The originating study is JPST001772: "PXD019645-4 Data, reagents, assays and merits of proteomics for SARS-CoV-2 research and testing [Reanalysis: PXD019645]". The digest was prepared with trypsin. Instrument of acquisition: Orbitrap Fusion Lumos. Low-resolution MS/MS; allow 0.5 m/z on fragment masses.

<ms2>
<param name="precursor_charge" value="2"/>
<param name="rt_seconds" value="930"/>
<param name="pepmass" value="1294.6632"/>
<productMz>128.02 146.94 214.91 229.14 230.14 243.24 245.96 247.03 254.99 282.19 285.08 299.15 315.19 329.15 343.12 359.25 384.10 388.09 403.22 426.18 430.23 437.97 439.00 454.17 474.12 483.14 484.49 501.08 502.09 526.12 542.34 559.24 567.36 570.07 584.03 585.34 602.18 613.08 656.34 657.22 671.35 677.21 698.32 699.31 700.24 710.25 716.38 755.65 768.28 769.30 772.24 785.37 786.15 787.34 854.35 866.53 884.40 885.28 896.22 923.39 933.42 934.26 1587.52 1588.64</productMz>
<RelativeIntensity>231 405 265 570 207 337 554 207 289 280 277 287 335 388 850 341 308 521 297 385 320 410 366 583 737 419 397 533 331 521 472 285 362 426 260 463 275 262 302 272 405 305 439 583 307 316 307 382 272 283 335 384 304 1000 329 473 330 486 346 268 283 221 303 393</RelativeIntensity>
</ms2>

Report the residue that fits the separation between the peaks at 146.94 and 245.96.
The residue mass of valine (V) is 99.07, which matches the gap of 99.02.

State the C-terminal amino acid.
That is lysine (K).

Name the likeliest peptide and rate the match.
- LDNSASGASVVAIDNKIEQAMDLVK (99%)

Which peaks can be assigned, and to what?
b3+ at 343.12; y4+ at 474.12; b2+ at 229.14; y2+ at 245.96; b5+ at 501.08; b10-NH3+ at 885.28; b6-H2O+ at 570.07; b5-H2O+ at 483.14; y1+ at 146.94; y3+ at 359.25; a3+ at 315.19; b4+ at 430.23; b8+ at 716.38; y14+ at 1587.52; y8+ at 933.42